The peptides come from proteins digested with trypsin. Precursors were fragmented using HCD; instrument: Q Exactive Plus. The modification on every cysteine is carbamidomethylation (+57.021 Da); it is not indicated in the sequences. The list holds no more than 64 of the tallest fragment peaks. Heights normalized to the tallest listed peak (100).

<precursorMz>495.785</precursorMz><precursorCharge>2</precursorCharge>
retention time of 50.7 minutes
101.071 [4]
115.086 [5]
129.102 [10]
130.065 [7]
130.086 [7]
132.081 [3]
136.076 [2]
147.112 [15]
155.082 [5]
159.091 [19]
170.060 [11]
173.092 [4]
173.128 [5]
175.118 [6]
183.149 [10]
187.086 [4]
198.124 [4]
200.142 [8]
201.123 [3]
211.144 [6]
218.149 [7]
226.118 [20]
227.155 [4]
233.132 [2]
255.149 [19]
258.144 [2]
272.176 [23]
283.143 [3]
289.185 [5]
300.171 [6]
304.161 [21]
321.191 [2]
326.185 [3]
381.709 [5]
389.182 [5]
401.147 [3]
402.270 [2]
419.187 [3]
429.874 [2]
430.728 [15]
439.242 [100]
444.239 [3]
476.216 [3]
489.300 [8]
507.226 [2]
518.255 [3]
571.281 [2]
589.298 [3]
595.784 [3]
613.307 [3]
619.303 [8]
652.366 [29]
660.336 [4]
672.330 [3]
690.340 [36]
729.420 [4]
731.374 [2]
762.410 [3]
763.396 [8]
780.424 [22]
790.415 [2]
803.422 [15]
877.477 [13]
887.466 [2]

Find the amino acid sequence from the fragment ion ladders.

Precursor at m/z 495.785 and 2+, hence neutral mass 989.555 Da.

Reading from the C-terminal end, the y series starts at water plus a proton (19.018):
y1 147.112: +128.094 = K
y2 218.149: +71.037 = A
y3 289.185: +71.036 = A
y4 402.270: +113.085 = L/I
y5 489.300: +87.030 = S
y6 652.366: +163.066 = Y
y7 780.424: +128.058 = Q
y8 877.477: +97.053 = P
End of the y ladder to MH+: 113.09 = L/I

b series, read from the N-terminus, starting from a proton (1.007):
b2 211.144: +210.137 = a gap (could be L/I + P, in either order)
b(n) 589.298: +378.154 = a gap, not read here

Peptide match LPQYSLAAK; calc. mass 989.555 Da. These steps cannot tell L from I.

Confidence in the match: 99%
Fragment assignments: 101.071 = imm Q; 129.102 = y(1)-H2O; 130.086 = y(1)-NH3; 136.076 = imm Y; 147.112 = y(1); 183.149 = a(2); 198.124 = int(PQ-CO); 201.123 = y(2)-NH3; 211.144 = b(2); 218.149 = y(2); 226.118 = int(PQ); 289.185 = y(3); 321.191 = b(3)-H2O; 381.709 = y(7)-H2O++; 389.182 = int(PQY); 402.270 = y(4); 430.728 = y(8)-NH3++; 439.242 = y(8)++; 476.216 = int(PQYS); 489.300 = y(5); 571.281 = b(5)-H2O; 589.298 = b(5); 652.366 = y(6); 660.336 = int(PQYSLA); 762.410 = y(7)-H2O; 763.396 = y(7)-NH3; 780.424 = y(7); 877.477 = y(8)
Further peaks fit a co-eluting peptide: WLATVDER/2 at m/z 495.26, with 175.118 = y(1); 300.171 = b(2); 304.161 = y(2); 419.187 = y(3); 518.255 = y(4); 619.303 = y(5); 690.340 = y(6); 803.422 = y(7)